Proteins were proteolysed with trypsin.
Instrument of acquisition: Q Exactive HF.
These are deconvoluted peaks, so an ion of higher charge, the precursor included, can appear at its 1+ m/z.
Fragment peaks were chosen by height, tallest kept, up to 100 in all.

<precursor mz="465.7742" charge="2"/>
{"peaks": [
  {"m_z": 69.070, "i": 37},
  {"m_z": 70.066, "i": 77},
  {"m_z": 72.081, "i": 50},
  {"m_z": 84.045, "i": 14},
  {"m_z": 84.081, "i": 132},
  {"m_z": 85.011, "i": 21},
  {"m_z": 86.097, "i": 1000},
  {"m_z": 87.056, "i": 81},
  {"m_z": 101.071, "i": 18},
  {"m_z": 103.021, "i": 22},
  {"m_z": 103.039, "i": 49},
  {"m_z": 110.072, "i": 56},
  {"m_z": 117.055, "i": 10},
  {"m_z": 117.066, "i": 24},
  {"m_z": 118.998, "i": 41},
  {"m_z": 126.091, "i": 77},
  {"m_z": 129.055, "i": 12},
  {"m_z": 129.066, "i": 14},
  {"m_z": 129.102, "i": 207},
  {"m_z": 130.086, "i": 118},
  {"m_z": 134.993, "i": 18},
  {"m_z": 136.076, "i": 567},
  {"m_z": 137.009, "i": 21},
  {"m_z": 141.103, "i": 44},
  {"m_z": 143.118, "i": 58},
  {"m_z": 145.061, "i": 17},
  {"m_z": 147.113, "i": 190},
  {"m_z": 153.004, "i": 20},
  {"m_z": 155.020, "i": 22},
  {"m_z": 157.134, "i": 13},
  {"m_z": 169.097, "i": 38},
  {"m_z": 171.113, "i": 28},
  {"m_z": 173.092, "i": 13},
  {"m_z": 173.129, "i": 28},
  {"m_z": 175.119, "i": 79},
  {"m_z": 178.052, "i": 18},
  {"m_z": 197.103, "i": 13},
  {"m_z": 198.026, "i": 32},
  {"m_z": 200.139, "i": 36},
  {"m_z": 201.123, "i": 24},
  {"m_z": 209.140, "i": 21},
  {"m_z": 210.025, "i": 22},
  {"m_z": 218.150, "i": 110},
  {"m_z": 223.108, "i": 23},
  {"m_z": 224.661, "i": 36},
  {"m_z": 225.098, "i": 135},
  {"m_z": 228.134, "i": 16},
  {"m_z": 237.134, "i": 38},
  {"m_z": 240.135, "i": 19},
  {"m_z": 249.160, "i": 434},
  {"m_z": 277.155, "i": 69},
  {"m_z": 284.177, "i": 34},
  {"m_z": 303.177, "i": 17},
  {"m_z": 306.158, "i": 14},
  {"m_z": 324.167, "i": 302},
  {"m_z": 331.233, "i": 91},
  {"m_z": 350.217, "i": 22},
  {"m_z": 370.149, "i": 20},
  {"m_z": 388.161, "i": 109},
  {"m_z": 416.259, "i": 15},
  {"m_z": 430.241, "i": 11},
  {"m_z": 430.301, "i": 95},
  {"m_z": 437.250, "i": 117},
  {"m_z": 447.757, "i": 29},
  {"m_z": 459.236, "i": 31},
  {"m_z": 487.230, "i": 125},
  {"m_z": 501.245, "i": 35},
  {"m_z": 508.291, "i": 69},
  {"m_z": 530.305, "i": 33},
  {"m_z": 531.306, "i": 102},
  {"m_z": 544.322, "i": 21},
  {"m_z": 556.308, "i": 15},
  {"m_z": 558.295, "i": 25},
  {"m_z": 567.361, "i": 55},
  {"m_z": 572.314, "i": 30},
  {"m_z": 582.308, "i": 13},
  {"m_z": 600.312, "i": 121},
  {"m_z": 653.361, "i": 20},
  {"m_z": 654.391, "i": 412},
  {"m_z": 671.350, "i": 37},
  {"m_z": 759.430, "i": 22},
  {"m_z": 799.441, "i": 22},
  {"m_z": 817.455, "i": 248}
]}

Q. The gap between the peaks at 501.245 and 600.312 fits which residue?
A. Taking the difference yields 99.067, in agreement with valine (V), residue mass 99.068.

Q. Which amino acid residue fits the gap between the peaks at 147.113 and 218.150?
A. The gap is 71.037, which matches alanine (A), residue mass 71.037.

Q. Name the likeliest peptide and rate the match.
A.
* IYSHVIAK (99%)

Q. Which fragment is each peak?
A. 86.097 = immonium L/I, 136.076 = immonium Y, 249.160 = a2, 654.391 = y6, 324.167 = SHV internal, 817.455 = y7, 129.102 = y1-H2O, 147.113 = y1, 225.098 = SH internal, 84.081 = immonium K-NH3, 487.230 = YSHV internal, 600.312 = b5, 130.086 = y1-NH3, 437.250 = SHVI internal, 218.150 = y2, 388.161 = YSH internal, 430.301 = y4, 331.233 = y3, 277.155 = b2, 110.072 = immonium H, 567.361 = y5, 72.081 = immonium V, 237.134 = HV internal, 200.139 = y2-H2O, 501.245 = b4, 201.123 = y2-NH3, 350.217 = HVI internal, 799.441 = y7-H2O, 209.140 = HV-CO internal, 370.149 = YSH-H2O internal, 306.158 = SHV-H2O internal, 582.308 = b5-H2O, 197.103 = SH-CO internal

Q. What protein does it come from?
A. CTP synthase 1 (URA7, P28274, Saccharomyces cerevisiae), residues 93 to 100.

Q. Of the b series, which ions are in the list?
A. b2, b4 and b5.

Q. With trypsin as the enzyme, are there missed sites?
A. Missed sites: 0.